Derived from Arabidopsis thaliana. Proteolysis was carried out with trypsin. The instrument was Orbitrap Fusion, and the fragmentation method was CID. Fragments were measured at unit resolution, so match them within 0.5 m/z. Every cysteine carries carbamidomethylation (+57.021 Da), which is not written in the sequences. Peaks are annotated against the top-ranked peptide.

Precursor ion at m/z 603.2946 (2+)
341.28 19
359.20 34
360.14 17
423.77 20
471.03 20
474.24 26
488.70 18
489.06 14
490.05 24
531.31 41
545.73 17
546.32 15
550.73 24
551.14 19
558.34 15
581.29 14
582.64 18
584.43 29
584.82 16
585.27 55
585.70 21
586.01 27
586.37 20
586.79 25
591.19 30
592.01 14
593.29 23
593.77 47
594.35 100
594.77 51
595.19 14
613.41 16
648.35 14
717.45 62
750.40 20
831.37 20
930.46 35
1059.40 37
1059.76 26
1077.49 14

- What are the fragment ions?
  531.31 -> y4, 717.45 -> y6, 359.20 -> y6++, 423.77 -> y7++, 474.24 -> y8++, 360.14 -> b3, 546.32 -> b5, 831.37 -> b7, 930.46 -> b8, 1059.40 -> b9, 594.35 -> p-H2O++

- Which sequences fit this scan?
  (pyro)-QFTEGERVEK
Posterior probability: 99%

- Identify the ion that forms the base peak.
  The annotation at m/z 594.35 is p-H2O++, which stands for the whole peptide after loss of water.

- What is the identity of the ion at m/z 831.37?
  Ion: b7. m/z: 831.37. Corresponds to the first 7 residues (QFTEGER), charge 1+.